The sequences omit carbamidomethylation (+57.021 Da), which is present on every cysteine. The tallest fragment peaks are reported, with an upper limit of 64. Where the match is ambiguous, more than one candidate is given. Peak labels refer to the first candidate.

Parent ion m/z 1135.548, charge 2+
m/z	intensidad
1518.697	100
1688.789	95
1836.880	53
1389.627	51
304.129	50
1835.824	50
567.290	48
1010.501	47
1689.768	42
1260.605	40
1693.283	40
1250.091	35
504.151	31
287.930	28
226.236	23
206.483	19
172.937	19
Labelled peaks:
567.29: y5
1260.61: y11
1389.63: y12 +E
1518.70: y13 +E
1688.79: y15 +GL
1010.50: b9
304.13: b3-H2O
Best match: GTYLFGLEESYGCLIGTYAR (90%)
Intensity explained: 56% | Cleavages seen: 5 of 19 | Residues the ladder does not order: G1-F5, G6-L7, S10-I15, G16-R20

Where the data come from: The study covers Anaerostipes caccae and Pseudoramibacter alactolyticus. Proteomics of the chain-elongating bacteria Pseudoramibacter alactolyticus and Anaerostipes caccae grown on lactate with added acetate. For P. alactolyticus, the effect of leaving out acetate on the soluble proteome was also tested by comparing cultures grown on lactate with and without acetate. Sample details: material: cells; time: mid-exponential phase. enzyme=trypsin. Mass spectrometer: Q Exactive. Fragmentation method: HCD.